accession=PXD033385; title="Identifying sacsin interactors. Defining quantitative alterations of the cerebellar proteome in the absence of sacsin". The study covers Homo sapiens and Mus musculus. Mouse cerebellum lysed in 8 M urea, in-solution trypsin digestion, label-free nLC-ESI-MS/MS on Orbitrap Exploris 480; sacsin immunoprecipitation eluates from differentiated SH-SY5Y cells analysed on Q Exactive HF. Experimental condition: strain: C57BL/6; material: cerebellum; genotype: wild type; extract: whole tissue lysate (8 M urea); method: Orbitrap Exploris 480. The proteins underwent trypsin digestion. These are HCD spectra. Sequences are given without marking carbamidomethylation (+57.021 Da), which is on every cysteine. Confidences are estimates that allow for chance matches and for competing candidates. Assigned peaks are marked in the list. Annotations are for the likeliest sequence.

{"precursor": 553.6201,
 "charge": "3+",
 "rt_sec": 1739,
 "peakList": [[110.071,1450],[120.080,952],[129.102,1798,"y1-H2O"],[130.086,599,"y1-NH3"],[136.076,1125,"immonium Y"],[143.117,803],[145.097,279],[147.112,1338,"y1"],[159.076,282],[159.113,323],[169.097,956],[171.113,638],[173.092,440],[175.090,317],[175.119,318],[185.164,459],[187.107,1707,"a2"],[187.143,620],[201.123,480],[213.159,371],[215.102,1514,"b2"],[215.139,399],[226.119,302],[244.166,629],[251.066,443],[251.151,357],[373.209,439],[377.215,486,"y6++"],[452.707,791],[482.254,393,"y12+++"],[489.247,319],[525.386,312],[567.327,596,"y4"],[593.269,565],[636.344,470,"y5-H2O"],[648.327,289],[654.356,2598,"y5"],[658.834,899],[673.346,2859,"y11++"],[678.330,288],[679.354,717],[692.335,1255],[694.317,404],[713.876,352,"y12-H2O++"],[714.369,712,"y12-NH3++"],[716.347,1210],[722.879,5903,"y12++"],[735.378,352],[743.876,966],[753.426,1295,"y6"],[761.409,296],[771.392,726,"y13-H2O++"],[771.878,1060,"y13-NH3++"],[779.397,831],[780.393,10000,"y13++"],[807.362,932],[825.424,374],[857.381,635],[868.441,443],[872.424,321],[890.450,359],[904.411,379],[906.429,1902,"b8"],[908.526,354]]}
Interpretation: VDVGRYTDVSTRYK
ID confidence: 99%
Formula: C72H115N21O24; Theoretical neutral mass: 1657.8424 Da; Bond coverage: 7 of 13; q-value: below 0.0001; Order not fixed by the main ion series: G4-D8, T11-Y13